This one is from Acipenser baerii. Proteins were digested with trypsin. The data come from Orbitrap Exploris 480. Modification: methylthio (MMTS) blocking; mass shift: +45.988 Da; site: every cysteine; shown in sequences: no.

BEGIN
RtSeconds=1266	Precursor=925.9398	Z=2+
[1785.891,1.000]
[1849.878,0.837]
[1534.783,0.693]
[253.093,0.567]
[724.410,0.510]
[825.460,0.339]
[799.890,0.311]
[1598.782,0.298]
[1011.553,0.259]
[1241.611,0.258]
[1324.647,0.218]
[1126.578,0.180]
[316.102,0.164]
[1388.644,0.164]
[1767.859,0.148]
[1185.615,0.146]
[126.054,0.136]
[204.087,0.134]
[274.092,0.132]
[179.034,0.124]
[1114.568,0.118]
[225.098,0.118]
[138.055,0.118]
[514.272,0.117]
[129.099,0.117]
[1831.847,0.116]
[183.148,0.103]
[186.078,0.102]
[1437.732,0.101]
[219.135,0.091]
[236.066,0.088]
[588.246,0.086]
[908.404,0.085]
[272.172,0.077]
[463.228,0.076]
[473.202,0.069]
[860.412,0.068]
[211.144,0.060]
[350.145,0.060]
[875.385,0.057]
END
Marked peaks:
ion	m/z
a2	225.10
b2	253.09
y2	272.17
b3	350.15
b4	463.23
PLM[+15.9949]D internal	473.20
y5	514.27
y7	724.41
y15++	799.89
y8	825.46
y10	1011.55
y11	1126.58
y12	1241.61
y13-CH4SO	1324.65
y13	1388.64
y14-CH4SO	1437.73
y15-CH4SO	1534.78
y15	1598.78
Interpretation: DHPLM[+15.9949]DDSVTPIGGQPR 0.99
Explained intensity: 52%
Measured neutral mass: 1849.865 Da
Stretches of unproven order: D1-H2, S8-V9, P11-I12, G13-Q15, P16-R17